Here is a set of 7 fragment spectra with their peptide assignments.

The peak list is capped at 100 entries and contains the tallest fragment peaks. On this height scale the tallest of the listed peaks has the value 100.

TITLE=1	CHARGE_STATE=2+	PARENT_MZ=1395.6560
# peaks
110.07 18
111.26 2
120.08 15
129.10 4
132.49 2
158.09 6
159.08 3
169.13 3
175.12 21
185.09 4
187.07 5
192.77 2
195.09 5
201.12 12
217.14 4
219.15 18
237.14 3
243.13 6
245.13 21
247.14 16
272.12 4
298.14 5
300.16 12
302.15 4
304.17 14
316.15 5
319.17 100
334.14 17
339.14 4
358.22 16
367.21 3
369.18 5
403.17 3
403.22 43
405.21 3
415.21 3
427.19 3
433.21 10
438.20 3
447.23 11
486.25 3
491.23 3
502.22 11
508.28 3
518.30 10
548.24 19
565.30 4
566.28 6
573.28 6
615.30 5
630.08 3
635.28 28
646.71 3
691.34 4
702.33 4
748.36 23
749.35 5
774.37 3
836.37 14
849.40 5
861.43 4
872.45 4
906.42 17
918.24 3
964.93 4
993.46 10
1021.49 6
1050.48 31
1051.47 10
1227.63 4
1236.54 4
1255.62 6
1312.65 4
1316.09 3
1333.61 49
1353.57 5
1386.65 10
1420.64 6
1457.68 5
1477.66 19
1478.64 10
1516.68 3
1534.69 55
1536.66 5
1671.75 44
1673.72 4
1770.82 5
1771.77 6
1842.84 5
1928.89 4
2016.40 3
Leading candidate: VFGELSDLSAVHGGSPWGSGTLSGGDGSR selected as M+1
P(correct): 99%
Explained intensity: 74% | Protein's organism: Neurospora crassa | Measured neutral mass: 2789.297 Da (M+1 peak)
Matched peaks:
  319.17 y3
  1534.69 y17
  1333.61 y14
  1671.75 y18
  1050.48 y12
  635.28 y7
  748.36 b7
  175.12 y1
  1477.66 y16
  548.24 y6
  110.07 imm H
  219.15 a2
  334.14 int(FGE)
  906.42 y10
  247.14 b2
  120.08 imm F
  836.37 y18²⁺
  304.17 b3
  300.16 int(GEL)
  201.12 int(LS)
  447.23 int(FGEL)
  993.46 y11
  433.21 b4
  1386.65 precursor-NH3²⁺
  1420.64 y15
  243.13 int(EL)
  1255.62 b12
  1021.49 b21²⁺
  158.09 y1-NH3
  195.09 int(HG)
  316.15 int(LSD)
  187.07 int(GE)
  849.40 y9
  615.30 b6-H2O
  1770.82 y19
  298.14 int(LSD-H2O)
  1236.54 y13
  185.09 int(SP)
  339.14 int(HGGS)
  861.43 b8
  302.15 y3-NH3
  1227.63 a12
  1312.65 b13
  964.93 y21²⁺
  1928.89 y21
  1516.68 y17-H2O
  405.21 a4
  491.23 y5
  159.08 int(SA)
  237.14 int(VH)

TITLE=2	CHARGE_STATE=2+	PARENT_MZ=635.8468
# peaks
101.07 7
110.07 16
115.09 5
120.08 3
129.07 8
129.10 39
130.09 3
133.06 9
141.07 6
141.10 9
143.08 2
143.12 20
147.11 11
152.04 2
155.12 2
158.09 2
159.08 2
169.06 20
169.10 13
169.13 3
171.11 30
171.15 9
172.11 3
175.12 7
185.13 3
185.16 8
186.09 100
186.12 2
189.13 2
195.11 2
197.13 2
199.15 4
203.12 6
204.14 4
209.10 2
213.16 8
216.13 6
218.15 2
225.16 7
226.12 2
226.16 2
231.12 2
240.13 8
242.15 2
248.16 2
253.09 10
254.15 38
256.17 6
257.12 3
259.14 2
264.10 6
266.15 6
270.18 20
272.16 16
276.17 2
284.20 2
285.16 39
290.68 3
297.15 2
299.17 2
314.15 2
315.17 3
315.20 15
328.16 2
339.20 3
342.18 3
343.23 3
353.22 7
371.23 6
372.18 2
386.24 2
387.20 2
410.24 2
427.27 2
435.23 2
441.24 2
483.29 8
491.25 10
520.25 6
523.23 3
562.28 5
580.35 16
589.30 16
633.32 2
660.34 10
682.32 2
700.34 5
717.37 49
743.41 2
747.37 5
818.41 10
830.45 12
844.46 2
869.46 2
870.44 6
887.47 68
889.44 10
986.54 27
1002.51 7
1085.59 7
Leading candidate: GQVVGLGAGQQSR(+14.02)
P(correct): 85%
Precursor error: +0.1 ppm | Explained intensity: 54% | Protein's organism: Neurospora crassa | Measured neutral mass: 1269.679 Da
Matched peaks:
  186.09 b2
  887.47 y9
  717.37 y7
  285.16 b3
  171.11 int(GL)
  986.54 y10
  169.06 b2-NH3
  143.12 int(GL-CO)
  270.18 int(VGL)
  589.30 y5
  830.45 y8
  660.34 y6
  171.15 int(VV-CO)
  129.07 int(GA)
  1085.59 y11
  101.07 imm Q
  256.17 int(VVG)
  870.44 y9-NH3
  700.34 y7-NH3
  199.15 int(VV)
  257.12 int(QQ)
  172.11 y1-NH3
  158.09 a2
  276.17 y2
  242.15 int(LGA)
  435.23 y9-H2O²⁺
  387.20 y3-NH3
  314.15 int(GQQ)
  299.17 int(GLGA)
  189.13 y1
  441.24 b5
  869.46 y9-H2O
  259.14 y2-NH3

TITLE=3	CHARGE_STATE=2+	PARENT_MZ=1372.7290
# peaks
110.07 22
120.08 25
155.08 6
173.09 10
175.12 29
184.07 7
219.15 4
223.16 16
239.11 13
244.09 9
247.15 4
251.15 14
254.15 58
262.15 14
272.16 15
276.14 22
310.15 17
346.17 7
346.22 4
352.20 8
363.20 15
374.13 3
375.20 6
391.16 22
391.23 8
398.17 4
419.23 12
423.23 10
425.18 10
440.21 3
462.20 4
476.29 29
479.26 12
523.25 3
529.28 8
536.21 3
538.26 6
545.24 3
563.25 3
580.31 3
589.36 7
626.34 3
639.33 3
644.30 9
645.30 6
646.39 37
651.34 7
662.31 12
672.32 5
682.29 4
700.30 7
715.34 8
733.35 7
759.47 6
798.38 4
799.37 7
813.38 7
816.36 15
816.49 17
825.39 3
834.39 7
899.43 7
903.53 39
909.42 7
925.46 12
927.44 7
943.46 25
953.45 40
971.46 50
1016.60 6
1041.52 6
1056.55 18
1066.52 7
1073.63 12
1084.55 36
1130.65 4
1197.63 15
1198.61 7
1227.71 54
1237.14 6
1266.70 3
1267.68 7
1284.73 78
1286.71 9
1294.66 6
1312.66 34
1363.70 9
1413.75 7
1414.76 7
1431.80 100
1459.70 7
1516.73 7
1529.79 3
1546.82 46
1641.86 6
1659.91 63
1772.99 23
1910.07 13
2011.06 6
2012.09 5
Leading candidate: ATVFQDATHILDFGPGGISGLGILTSR selected as M+1
P(correct): 99%
Explained intensity: 85% | Protein's organism: Neurospora crassa | Measured neutral mass: 2743.443 Da (M+1 peak)
Matched peaks:
  1431.80 y15
  1284.73 y14
  1659.91 y17
  254.15 b3-H2O
  1227.71 y13
  971.46 b9
  1546.82 y16
  953.45 b9-H2O
  903.53 y9
  646.39 y6
  1084.55 b10
  1312.66 b12
  476.29 y4
  175.12 y1
  943.46 a9
  120.08 imm F
  1772.99 y18
  391.16 int(FQD)
  276.14 int(FQ)
  110.07 imm H
  1056.55 a10
  310.15 int(ATH)
  816.49 y8
  223.16 int(HI-CO)
  1197.63 b11
  363.20 y3
  272.16 b3
  251.15 int(HI)
  262.15 y2
  1910.07 y19
  239.11 int(TH)
  479.26 int(HILD)
  419.23 b4
  662.31 b6
  1073.63 y11
  423.23 int(ATHI)
  173.09 b2
  425.18 int(DATH)
  1363.70 precursor-NH3²⁺
  644.30 b6-H2O
  244.09 int(QD)
  352.20 int(THI)
  529.28 b5-H2O
  715.34 b7-H2O
  391.23 a4
  733.35 b7
  834.39 b8
  589.36 y5
  1414.76 y15-NH3
  1516.73 b14
  346.17 y3-NH3
  1016.60 y10
  375.20 int(VFQ)
  759.47 y7
  155.08 b2-H2O
  1294.66 b12-H2O
  247.15 int(VF)
  462.20 int(FQDA)
  219.15 int(VF-CO)
  1130.65 y12
  1529.79 y16-NH3

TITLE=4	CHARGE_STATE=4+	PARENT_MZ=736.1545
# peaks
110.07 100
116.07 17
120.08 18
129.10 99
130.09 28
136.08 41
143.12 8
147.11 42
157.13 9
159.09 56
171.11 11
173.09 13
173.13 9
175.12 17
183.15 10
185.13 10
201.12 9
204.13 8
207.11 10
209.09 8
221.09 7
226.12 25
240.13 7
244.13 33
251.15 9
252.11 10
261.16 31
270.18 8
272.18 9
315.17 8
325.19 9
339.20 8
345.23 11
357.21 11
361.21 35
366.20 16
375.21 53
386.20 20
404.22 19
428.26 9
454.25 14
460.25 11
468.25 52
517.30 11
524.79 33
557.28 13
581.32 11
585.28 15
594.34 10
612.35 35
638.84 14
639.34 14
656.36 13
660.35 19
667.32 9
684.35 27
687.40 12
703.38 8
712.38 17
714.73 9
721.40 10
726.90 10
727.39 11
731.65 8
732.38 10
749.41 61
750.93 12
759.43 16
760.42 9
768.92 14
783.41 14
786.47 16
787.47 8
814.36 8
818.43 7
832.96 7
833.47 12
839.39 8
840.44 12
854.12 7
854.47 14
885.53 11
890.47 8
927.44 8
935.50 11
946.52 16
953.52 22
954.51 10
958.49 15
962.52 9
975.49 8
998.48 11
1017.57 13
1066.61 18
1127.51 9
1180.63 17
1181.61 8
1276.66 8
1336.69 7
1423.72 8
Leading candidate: RLSAPSHWLLDKLSGVYAPRPSAGPHK selected as M+1
P(correct): 99%
Explained intensity: 59% | Protein's organism: Neurospora crassa | Measured neutral mass: 2940.589 Da (M+1 peak)
Matched peaks:
  110.07 imm H
  129.10 y1-H2O
  749.41 b7
  159.09 imm W
  375.21 b7²⁺
  468.25 b8²⁺
  147.11 y1
  136.08 imm Y
  612.35 b6
  524.79 b9²⁺
  244.13 int(DK)
  130.09 y1-NH3
  226.12 int(AGP)
  953.52 b17-H2O²⁺
  660.35 y13-NH3²⁺
  712.38 y14²⁺
  1180.63 y11
  946.52 y9
  366.20 b7-H2O²⁺
  759.43 b13²⁺
  639.34 b11²⁺ 13C
  768.92 y15²⁺
  638.84 b11²⁺
  1017.57 y10
  750.93 b13-NH3²⁺
  833.47 y16²⁺ 13C
  357.21 int(LDK)
  935.50 b8
  581.32 b10²⁺
  594.34 b6-H2O
  732.38 b7-NH3
  962.52 b17²⁺
  173.13 int(LS-CO)
  428.26 b4
  201.12 int(LS)
  890.47 y17²⁺
  1423.72 y14
  703.38 y14-H2O²⁺
  1276.66 b11
  731.65 precursor-NH3⁴⁺
  854.12 b24³⁺
  832.96 y16²⁺
  1336.69 y13

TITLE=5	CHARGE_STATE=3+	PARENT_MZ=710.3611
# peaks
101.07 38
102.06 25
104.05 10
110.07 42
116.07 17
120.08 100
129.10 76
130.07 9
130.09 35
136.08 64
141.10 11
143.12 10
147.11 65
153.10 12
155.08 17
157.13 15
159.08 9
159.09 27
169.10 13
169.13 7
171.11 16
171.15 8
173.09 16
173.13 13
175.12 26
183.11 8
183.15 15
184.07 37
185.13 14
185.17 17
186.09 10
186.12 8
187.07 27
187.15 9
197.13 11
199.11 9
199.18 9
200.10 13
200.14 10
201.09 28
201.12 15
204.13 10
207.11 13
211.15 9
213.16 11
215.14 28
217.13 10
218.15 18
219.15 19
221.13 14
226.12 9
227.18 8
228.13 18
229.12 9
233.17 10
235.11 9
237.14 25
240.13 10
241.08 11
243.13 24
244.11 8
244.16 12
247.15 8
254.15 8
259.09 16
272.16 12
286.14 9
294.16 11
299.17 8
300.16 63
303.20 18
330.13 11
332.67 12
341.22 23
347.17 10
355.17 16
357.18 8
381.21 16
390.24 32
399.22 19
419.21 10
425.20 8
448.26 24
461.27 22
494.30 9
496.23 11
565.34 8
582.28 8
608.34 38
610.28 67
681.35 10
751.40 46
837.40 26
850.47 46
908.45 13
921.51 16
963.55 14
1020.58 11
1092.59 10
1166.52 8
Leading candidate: VHGMANVQAEELVE(+14.02)FASGVK
P(correct): 90%
Precursor error: -0.4 ppm | Explained intensity: 44% | Protein's organism: Neurospora crassa | Measured neutral mass: 2128.061 Da
Matched peaks:
  120.08 imm F
  129.10 y1-H2O
  610.28 b6
  147.11 y1
  751.40 y7
  850.47 y8
  110.07 imm H
  101.07 imm Q
  608.34 y6
  130.09 y1-NH3
  390.24 y4
  837.40 b8
  102.06 imm E
  237.14 b2
  461.27 y5
  303.20 y3
  355.17 b7²⁺
  963.55 y9
  908.45 b9
  496.23 b5
  330.13 int(AEE)
  294.16 b3
  104.05 imm M
  1092.59 y10
  419.21 b8²⁺
  425.20 b4
  299.17 int(VQA)
  1166.52 b11
  582.28 a6

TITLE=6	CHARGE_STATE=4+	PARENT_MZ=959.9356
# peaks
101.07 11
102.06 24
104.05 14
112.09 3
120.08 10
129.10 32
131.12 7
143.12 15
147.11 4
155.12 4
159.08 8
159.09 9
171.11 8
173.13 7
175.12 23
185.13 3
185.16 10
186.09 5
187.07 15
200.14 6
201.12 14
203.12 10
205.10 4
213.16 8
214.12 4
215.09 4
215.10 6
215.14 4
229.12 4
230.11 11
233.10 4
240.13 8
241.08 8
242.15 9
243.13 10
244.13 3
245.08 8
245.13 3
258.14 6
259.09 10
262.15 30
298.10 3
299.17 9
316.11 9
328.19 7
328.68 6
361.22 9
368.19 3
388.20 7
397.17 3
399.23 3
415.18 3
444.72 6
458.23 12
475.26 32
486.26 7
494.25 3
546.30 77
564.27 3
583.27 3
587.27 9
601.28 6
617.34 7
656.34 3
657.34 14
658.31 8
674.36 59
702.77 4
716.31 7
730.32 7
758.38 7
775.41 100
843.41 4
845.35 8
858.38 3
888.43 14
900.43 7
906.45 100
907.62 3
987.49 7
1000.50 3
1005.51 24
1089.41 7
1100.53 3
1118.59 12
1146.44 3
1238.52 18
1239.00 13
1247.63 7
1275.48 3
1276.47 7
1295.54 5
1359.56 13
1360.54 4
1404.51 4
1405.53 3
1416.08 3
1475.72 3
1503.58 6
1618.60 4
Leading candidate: AKEEEEEDEGEEVDAEGIEDKDIELVMTQANVSR selected as M+1
P(correct): 99%
Explained intensity: 82% | Protein's organism: Neurospora crassa | Measured neutral mass: 3835.713 Da (M+1 peak)
Matched peaks:
  775.41 y7
  906.45 y8
  546.30 y5
  674.36 y6
  475.26 y4
  262.15 y2
  102.06 imm E
  1005.51 y9
  175.12 y1
  1238.52 b22²⁺
  187.07 int(EG)
  143.12 int(GI-CO)
  201.12 int(EV-CO)
  657.34 y6-NH3
  104.05 imm M
  888.43 y8-H2O
  1359.56 b24²⁺
  1118.59 y10
  458.23 b4
  230.11 int(TQ)
  101.07 imm Q
  243.13 int(IE)
  259.09 int(EE)
  185.16 int(LV-CO)
  316.11 int(EGE)
  361.22 y3
  587.27 b5
  245.08 int(ED)
  213.16 int(LV)
  171.11 int(GI)
  845.35 b7
  241.08 int(EE-H2O)
  159.08 int(EG-CO)
  240.13 int(KE-H2O)
  716.31 b6
  1276.47 b11 13C
  388.20 y7²⁺
  758.38 y7-NH3
  486.26 int(IEDK)
  1089.41 b9
  987.49 y9-H2O
  1247.63 y11
  200.14 b2
  1503.58 b13
  215.10 int(VD)
  258.14 int(KE)
  328.68 y6-H2O²⁺
  444.72 y8-H2O²⁺
  186.09 int(AN)
  233.10 int(MT)
  205.10 int(MT-CO)
  1618.60 b14
  215.09 int(MT-H2O)
  215.14 int(IE-CO)
  1404.51 b12
  702.77 b12²⁺
  214.12 int(NV)
  229.12 int(EV)
  1000.50 y18-H2O²⁺
  298.10 int(EGE-H2O)
  415.18 int(GEEV)
  244.13 int(DK)
  112.09 imm R-NH3
  656.34 y6-H2O
  494.25 y9-H2O²⁺
  1146.44 b10
  1475.72 y13
  1275.48 b11
  245.13 y2-NH3

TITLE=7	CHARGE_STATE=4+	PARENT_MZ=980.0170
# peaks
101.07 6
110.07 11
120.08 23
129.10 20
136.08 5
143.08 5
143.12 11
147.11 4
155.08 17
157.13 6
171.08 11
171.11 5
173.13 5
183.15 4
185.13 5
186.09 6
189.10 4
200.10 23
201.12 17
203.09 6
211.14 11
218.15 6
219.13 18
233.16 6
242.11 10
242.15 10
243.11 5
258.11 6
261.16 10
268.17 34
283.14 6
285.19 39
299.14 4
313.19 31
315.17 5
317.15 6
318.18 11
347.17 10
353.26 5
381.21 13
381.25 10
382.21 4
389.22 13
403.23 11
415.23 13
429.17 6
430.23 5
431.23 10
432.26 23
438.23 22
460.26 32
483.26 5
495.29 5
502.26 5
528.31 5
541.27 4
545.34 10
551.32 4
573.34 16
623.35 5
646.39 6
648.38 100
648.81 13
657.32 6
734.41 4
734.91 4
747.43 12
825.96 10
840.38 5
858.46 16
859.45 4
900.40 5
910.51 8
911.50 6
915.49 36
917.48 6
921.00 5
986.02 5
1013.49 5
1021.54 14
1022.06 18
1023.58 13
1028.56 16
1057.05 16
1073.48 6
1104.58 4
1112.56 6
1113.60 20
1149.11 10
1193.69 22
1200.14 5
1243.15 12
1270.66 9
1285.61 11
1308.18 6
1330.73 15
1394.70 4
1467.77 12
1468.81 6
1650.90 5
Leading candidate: AAGLFISTAGLGGGQESTAIAAMSTLAHHGIIYVPLGYAK selected as M+2
P(correct): 95%
Other candidates: AAGLFISTAGLGGGQ(+0.98)ESTAIAAMSTLAHHGIIYVPLGYAK selected as M+1 (5%)
Explained intensity: 63% | Protein's organism: Neurospora crassa | Measured neutral mass: 3916.039 Da (M+2 peak)
Matched peaks under the best match:
  648.38 y6
  285.19 a4
  268.17 int(PLG)
  460.26 b5
  313.19 b4
  200.10 b3
  120.08 imm F
  438.23 y4
  1193.69 y11
  1113.60 y21²⁺
  129.10 y1-H2O
  201.12 y2-NH3
  573.34 b6
  1057.05 y20²⁺
  1330.73 y12
  1021.54 y19²⁺
  1023.58 y9
  389.22 int(AGLF)
  381.21 y3
  1243.15 y24²⁺
  747.43 y7
  318.18 int(GLF)
  143.12 int(GL-CO)
  211.14 int(PL)
  110.07 imm H
  261.16 int(LF)
  242.15 int(AGL)
  431.23 int(PLGY)
  545.34 a6
  1149.11 y22²⁺
  910.51 y8
  186.09 int(GQ)
  218.15 y2
  203.09 int(AM)
  258.11 int(QE)
  911.50 y17-H2O²⁺
  101.07 imm Q
  317.15 int(STAG)
  233.16 int(LF-CO)
  157.13 int(AI-CO)
  243.11 int(GGQ)
  986.02 y18²⁺
  502.26 int(PLGYA)
  143.08 b2
  185.13 int(AI)
  171.11 int(GL)
  136.08 imm Y
  734.91 y13²⁺ 13C
  734.41 y13²⁺
  551.32 y5
  147.11 y1
  183.15 int(PL-CO)

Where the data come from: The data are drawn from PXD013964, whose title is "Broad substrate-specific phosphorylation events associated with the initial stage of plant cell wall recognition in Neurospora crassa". The sample analysed here came from Neurospora crassa. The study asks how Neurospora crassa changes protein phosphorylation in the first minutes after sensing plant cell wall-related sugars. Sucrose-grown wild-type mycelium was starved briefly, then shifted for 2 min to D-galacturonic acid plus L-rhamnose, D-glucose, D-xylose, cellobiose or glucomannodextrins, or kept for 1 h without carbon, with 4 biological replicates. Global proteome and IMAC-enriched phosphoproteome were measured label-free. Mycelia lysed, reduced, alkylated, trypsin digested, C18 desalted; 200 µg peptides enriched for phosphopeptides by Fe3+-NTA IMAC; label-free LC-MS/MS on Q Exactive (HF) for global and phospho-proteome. Sample details: strain: FGSC 2489; genotype: wild type; medium: Vogel's salts, pre-grown on 2% sucrose; treatment: cellobiose; dose: 0.5%; time: 2 minute. The enzyme used for digestion was trypsin.